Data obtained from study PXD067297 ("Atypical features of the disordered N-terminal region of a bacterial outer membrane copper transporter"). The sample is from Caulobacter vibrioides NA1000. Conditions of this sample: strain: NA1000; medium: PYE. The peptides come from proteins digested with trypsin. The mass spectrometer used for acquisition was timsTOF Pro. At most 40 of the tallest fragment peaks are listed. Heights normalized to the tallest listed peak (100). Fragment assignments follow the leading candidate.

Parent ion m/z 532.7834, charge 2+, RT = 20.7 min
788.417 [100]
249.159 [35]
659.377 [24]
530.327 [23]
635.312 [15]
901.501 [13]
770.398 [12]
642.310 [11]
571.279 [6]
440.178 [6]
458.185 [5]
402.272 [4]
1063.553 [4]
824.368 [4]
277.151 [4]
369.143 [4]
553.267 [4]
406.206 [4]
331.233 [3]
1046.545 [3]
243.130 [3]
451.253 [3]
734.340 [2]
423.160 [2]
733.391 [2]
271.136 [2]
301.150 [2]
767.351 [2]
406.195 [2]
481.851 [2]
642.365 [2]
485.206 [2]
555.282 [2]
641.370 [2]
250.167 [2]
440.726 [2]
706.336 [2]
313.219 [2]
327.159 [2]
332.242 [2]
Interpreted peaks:
- y3 +IAK, 331.233
- y4 +A, 402.272
- y6 +GA, 530.327
- y7 +E, 659.377
- y8 +E, 788.417
- y9 +I, 901.501
- y9(2+), 451.253
- b2 +YI, 277.151
- b3 +E, 406.195
- b7, 734.340
- y7-H2O, 641.370
- y8-H2O, 770.398
- a2, 249.159
Match: YIEEGAAIAK
ID confidence: confident
PTMs: none
Formula: C48H77N11O16
Calculated monoisotopic mass: 1063.5550 Da
Precursor mass error: -2.6 ppm
Share of listed intensity explained: 70%
Cleavages seen: 6 of 9
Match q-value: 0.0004
Source protein: Succinate--CoA ligase [ADP-forming] subunit beta (sucC, B8GYZ1)
Protein's organism: Caulobacter vibrioides
Specificity: one end was not made by the enzyme